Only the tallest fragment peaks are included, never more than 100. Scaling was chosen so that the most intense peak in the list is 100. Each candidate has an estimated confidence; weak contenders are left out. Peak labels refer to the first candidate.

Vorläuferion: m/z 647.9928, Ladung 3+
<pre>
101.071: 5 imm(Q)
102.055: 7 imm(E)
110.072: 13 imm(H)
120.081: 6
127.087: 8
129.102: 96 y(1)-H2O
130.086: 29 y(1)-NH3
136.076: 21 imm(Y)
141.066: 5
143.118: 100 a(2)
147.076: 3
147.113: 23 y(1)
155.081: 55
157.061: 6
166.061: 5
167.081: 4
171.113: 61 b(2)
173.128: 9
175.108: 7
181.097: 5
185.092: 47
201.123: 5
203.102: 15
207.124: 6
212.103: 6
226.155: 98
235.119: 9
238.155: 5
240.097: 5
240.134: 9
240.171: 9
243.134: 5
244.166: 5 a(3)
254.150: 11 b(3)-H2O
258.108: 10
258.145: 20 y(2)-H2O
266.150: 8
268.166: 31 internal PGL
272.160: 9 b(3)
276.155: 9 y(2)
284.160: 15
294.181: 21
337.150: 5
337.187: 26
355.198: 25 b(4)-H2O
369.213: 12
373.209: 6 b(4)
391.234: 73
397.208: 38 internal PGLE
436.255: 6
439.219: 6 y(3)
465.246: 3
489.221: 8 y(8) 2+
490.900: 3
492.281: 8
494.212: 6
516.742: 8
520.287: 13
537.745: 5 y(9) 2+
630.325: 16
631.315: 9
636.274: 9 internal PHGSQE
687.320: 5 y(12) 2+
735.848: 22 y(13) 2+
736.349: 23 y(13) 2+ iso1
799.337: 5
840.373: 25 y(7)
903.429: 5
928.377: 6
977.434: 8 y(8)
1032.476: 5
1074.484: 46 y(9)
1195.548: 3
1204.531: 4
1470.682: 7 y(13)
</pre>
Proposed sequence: AVTTVPGLEPHGSQEYEK
Confidence: very strong
Monoisotopic mass: 1940.9480 Da
Bond coverage: 11 of 17
Protein match: Ankyrin-1 (ANK1, A0A3Q2H0W2)
Location: 1776-1793

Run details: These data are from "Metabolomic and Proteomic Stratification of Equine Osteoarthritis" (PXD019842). The sample was obtained from Equus caballus. The proteins had been digested by trypsin. Spectra were acquired on Q Exactive.